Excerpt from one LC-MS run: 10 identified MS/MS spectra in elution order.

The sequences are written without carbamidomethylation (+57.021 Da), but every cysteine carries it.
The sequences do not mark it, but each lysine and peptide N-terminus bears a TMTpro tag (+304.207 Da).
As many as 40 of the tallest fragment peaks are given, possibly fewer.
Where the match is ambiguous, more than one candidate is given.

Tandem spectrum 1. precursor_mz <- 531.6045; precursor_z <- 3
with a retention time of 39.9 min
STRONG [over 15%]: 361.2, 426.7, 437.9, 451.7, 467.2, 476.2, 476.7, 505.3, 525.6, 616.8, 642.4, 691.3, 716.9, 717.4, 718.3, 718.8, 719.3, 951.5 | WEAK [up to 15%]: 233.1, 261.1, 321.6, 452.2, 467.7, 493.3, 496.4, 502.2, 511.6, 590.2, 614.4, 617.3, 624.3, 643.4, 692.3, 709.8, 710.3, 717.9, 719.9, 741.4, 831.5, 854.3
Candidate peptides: {"ISHPYTGGDGER": "99%"}
PTMs: only the fixed ones; Molecular formula: C62[13C]7H106N18[15N]2O23; Bonds covered: 8 of 11; Neutral mass: 1591.792 Da
Matched peaks: b3^2 (321.6), y3 (361.2), b5^2 (451.7), y9-18^2 (467.2), y4 (476.2), y9^2 (476.7), b6-18^2 (493.3), b6^2 (502.2), b2 (505.3), p-18^3 (525.6), y6 (590.2), a3 (614.4), b9^2 (616.8), b3-18 (624.3), b3 (642.4), b3 iso1 (643.4), y7 (691.3), y7 iso1 (692.3), b11^2 (709.8), y8 (854.3), y9 (951.5)

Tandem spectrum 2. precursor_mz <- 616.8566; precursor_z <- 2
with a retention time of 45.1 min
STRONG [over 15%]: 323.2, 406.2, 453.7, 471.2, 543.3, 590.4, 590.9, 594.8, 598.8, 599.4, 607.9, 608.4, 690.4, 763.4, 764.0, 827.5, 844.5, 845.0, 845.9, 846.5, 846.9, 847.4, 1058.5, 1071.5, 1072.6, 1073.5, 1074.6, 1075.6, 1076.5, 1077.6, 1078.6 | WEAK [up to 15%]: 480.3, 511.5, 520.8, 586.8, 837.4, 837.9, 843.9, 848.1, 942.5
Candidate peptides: {"THPFATVR": "99%"}
PTMs: only the fixed ones; Molecular formula: C50[13C]7H90N14[15N]2O14; Bonds covered: 4 of 7; Neutral mass: 1231.699 Da
Matched peaks: b1 (406.2), b6^2 (480.3), b2 (543.3), p-18^2 (607.9), y6 (690.4), y7 (827.5), b7 (1058.5)

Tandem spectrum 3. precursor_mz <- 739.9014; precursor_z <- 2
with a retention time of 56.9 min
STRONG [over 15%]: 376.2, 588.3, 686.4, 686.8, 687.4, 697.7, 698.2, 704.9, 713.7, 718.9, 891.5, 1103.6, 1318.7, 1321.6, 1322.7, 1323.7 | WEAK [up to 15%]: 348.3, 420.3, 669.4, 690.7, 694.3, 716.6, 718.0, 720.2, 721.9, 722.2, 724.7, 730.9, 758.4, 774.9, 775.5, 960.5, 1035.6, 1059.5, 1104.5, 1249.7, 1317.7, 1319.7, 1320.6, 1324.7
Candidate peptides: {"DVMAGASVPTAR": "85%"}
PTMs: only the fixed ones; Molecular formula: C56[13C]7H108N16[15N]2O20S; Bonds covered: 4 of 11; Neutral mass: 1477.788 Da
Matched peaks: b1 (420.3), p-18^2 (730.9), y8 (758.4), y10 (960.5), b8 (1035.6), y11 (1059.5)

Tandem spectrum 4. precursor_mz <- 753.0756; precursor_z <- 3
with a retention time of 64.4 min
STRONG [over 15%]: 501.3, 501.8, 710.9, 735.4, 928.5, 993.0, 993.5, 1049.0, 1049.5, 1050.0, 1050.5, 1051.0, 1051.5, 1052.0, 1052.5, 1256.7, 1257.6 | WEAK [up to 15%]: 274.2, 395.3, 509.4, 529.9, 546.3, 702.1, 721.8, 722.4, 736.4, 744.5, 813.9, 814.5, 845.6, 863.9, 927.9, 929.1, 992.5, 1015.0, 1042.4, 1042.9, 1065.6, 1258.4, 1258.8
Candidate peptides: {"AAVSRPDGPSAEALVEEVR": "99%"}
PTMs: only the fixed ones; Molecular formula: C90[13C]7H162N26[15N]2O33; Bonds covered: 11 of 18; Neutral mass: 2256.205 Da
Matched peaks: y2 (274.2), b5^2 (395.3), b7^2 (501.3), b8^2 (529.9), b3 (546.3), b12^2 (721.8), y14^2 (735.4), y6 (744.5), b14^2 (813.9), b15^2 (863.9), b16^2 (928.5), b17^2 (993.0), b18^2 (1042.4), y12 (1256.7)

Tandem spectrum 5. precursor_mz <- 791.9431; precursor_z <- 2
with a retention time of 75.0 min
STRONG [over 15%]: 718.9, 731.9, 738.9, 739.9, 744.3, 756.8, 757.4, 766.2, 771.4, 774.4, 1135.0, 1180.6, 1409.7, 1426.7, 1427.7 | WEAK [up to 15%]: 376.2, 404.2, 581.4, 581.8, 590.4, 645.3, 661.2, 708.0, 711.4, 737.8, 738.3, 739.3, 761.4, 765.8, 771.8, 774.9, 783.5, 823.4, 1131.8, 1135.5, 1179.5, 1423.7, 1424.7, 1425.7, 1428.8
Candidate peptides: {"VLQVSIGEYDR": "90%"}
PTMs: only the fixed ones; Molecular formula: C64[13C]7H116N16[15N]2O22; Bonds covered: 3 of 10; Neutral mass: 1581.872 Da
Matched peaks: a1 (376.2), b1 (404.2), y10^2 (590.4), b3 (645.3), b4 (744.3), y10 (1179.5)

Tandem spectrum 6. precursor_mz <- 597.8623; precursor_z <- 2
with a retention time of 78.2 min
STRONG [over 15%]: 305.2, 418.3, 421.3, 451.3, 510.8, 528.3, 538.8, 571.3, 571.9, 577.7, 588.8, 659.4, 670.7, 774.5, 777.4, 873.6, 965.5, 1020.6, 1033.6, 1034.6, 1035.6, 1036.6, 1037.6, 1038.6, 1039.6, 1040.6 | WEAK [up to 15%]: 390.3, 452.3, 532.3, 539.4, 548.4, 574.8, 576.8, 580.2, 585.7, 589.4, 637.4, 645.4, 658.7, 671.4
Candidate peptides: {"IGGIEVFR": "99%"}
PTMs: only the fixed ones; Molecular formula: C49[13C]7H92N12[15N]2O14; Bonds covered: 6 of 7; Neutral mass: 1193.710 Da
Matched peaks: y2-17 (305.2), a1 (390.3), b1 (418.3), y3 (421.3), b3 (532.3), p-18^2 (588.8), b4 (645.4), b5 (774.5), y7 (777.4), b6 (873.6), b7 (1020.6)

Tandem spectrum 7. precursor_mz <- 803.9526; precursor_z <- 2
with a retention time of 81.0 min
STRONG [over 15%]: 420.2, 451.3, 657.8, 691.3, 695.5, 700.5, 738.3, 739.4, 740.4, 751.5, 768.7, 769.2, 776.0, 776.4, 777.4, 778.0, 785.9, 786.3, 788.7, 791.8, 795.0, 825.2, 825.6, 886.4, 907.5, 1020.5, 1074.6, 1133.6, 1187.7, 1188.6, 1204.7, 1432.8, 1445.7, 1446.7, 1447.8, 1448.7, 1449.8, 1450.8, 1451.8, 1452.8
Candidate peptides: {"DLSTADLIALDR": "99%"}
PTMs: only the fixed ones; Molecular formula: C63[13C]7H120N16[15N]2O24; Bonds covered: 8 of 11; Neutral mass: 1605.891 Da
Matched peaks: b1 (420.2), y6 (700.5), p-18^2 (795.0), y8 (886.4), b6 (907.5), b7 (1020.5), y10 (1074.6), b8 (1133.6), y11 (1187.7), y11 iso1 (1188.6), b9 (1204.7), b11 (1432.8)

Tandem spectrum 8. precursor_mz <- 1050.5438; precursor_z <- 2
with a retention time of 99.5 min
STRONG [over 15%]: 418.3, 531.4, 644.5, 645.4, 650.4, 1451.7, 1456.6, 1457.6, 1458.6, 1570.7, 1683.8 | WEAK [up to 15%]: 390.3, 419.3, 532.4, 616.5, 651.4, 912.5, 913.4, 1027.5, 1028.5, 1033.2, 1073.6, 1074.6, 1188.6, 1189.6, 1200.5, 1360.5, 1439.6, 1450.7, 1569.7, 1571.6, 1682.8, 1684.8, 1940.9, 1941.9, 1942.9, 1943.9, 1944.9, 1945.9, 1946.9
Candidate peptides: {"LLLPCGDDFDQFLSR": "90%"}
PTMs: only the fixed ones; Molecular formula: C88[13C]7H147N21[15N]2O28S; Bonds covered: 6 of 14; Neutral mass: 2099.073 Da
Matched peaks: a1 (390.3), b1 (418.3), b1 iso1 (419.3), b2 (531.4), b2 iso1 (532.4), a3 (616.5), b3 (644.5), b3 iso1 (645.4), y5 (650.4), y7 (912.5), y8 (1027.5), b7 (1073.6), b8 (1188.6), y12-17 (1439.6), b10 (1450.7), y12 (1456.6), y13 (1569.7), y14 (1682.8)

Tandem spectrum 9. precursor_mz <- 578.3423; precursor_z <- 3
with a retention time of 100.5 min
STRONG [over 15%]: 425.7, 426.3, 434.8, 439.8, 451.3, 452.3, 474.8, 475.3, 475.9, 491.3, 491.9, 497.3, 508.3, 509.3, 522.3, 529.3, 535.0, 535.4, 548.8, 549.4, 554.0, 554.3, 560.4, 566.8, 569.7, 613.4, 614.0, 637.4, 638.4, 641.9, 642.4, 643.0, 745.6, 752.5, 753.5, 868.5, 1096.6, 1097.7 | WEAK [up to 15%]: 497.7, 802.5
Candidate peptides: {"SYLSLLDWK": "90%"}
PTMs: only the fixed ones; Molecular formula: C70[13C]14H131N13[15N]4O21; Bonds covered: 4 of 8; Neutral mass: 1732.005 Da
Matched peaks: b5-18^2 (425.7), b5^2 (434.8), y1 (451.3), y1 iso1 (452.3), b6^2 (491.3), b7^2 (548.8), y2 (637.4), y2 iso1 (638.4), b8^2 (641.9), y3 (752.5), y3 iso1 (753.5), b5 (868.5), b7 (1096.6)

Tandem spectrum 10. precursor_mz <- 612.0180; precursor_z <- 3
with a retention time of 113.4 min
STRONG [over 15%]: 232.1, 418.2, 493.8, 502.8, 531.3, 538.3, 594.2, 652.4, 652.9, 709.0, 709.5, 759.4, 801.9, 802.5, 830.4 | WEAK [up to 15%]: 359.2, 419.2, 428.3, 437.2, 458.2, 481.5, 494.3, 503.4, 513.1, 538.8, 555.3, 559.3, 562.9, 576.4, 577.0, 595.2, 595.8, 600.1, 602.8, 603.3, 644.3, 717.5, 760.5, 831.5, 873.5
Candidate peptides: {"AELVSSLADLLWGR": "99%"}
PTMs: only the fixed ones; Molecular formula: C77[13C]7H137N19[15N]2O24; Bonds covered: 7 of 13; Neutral mass: 1833.032 Da
Matched peaks: y2 (232.1), y3 (418.2), y3 iso1 (419.2), b7-18^2 (493.8), b7^2 (502.8), y4 (531.3), b8^2 (538.3), y10^2 (559.3), b9^2 (595.8), y5 (644.3), b10^2 (652.4), b11^2 (709.0), b4 (717.5), y6 (759.4), y6 iso1 (760.5), b12^2 (801.9), y7 (830.4), y7 iso1 (831.5), b6-18 (873.5)

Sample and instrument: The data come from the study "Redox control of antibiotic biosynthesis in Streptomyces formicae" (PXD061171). Sampled organism(s): Streptomyces formicae. The sample: material: whole-cell biomass; medium: SFM agar; time: 5 days growth. Protease for the digest: trypsin. Recorded with CID fragmentation (instrument: Orbitrap Eclipse). Low-resolution MS/MS; allow 0.5 m/z on fragment masses.